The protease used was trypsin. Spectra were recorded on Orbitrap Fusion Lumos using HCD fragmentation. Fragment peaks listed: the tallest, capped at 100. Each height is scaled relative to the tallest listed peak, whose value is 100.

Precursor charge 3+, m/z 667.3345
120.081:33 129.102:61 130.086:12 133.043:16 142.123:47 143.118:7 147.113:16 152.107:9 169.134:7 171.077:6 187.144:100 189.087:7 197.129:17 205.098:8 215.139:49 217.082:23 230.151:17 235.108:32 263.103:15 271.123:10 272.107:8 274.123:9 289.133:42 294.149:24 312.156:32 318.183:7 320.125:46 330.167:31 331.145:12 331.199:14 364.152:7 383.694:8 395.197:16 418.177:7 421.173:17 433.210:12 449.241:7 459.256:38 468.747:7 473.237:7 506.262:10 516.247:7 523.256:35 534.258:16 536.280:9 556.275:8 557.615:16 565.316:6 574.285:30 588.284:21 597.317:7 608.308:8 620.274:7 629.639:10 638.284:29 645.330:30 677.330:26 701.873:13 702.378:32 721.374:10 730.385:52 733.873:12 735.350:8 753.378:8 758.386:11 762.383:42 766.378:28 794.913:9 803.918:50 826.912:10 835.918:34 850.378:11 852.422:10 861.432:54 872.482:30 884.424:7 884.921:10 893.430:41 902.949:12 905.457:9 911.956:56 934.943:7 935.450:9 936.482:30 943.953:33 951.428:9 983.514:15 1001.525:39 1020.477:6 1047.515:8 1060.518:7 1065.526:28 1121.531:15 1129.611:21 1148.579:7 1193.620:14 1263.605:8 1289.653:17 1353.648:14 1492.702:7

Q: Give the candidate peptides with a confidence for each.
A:
- ITDFGLC(+57.02)KEGIKDGATM(+15.99)K	very strong, 99%

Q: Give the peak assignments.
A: 147.11 (y1), 294.15 (y2), 395.20 (y3), 523.26 (y5), 638.28 (y6), 766.38 (y7), 383.69 (y7²⁺), 936.48 (y9), 468.75 (y9²⁺), 1065.53 (y10), 1193.62 (y11), 597.32 (y11²⁺), 1353.65 (y12), 677.33 (y12²⁺), 733.87 (y13²⁺), 762.38 (y14²⁺), 835.92 (y15²⁺), 557.62 (y15³⁺), 893.43 (y16²⁺), 943.95 (y17²⁺), 629.64 (y17³⁺), 215.14 (b2), 330.17 (b3), 534.26 (b5), 1121.53 (b10), 129.10 (y1-H2O), 130.09 (y1-NH3), 230.15 (y2-CH4SO), 331.20 (y3-CH4SO), 459.26 (y5-CH4SO), 574.29 (y6-CH4SO), 620.27 (y6-H2O), 702.38 (y7-CH4SO), 872.48 (y9-CH4SO), 1001.53 (y10-CH4SO), 1047.52 (y10-H2O), 565.32 (y11-CH4SO²⁺), 1289.65 (y12-CH4SO), 645.33 (y12-CH4SO²⁺), 701.87 (y13-CH4SO²⁺), 730.39 (y14-CH4SO²⁺), 753.38 (y14-H2O²⁺), 803.92 (y15-CH4SO²⁺), 826.91 (y15-H2O²⁺), 861.43 (y16-CH4SO²⁺), 884.42 (y16-H2O²⁺), 884.92 (y16-NH3²⁺), 911.96 (y17-CH4SO²⁺), 934.94 (y17-H2O²⁺), 197.13 (b2-H2O), 312.16 (b3-H2O), 516.25 (b5-H2O), 187.14 (a2), 506.26 (a5), 189.09 (internal TD-CO), 205.10 (internal FG), 217.08 (internal TD), 235.11 (internal DF-CO), 263.10 (internal DF), 274.12 (internal LC(+57.02)), 289.13 (internal C(+57.02)K), 318.18 (internal FGL), 320.13 (internal DFG), 331.15 (internal GLC(+57.02)), 364.15 (internal TDF), 418.18 (internal C(+57.02)KE), 421.17 (internal TDFG), 433.21 (internal DFGL), 120.08 (Imm-F), 133.04 (Imm-C(cam)), 935.45 (y17-H2O²⁺ M+1)